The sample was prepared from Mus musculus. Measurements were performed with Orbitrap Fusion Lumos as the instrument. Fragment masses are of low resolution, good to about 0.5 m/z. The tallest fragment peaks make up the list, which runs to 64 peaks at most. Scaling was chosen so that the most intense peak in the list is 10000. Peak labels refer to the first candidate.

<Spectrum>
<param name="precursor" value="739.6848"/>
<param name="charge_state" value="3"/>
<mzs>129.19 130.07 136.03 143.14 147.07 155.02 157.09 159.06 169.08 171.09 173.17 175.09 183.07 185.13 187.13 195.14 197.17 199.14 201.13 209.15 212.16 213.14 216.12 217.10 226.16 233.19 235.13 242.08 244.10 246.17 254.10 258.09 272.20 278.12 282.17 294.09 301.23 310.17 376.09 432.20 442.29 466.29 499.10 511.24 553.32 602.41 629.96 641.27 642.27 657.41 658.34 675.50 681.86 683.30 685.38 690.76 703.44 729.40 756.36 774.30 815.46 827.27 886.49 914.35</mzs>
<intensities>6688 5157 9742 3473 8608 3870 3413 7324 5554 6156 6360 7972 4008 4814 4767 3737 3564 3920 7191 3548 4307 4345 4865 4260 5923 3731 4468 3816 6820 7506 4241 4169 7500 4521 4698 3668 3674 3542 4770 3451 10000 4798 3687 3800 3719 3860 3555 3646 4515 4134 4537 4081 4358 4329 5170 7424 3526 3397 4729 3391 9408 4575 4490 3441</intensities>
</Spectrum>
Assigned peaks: no ion series assigned
ID: none found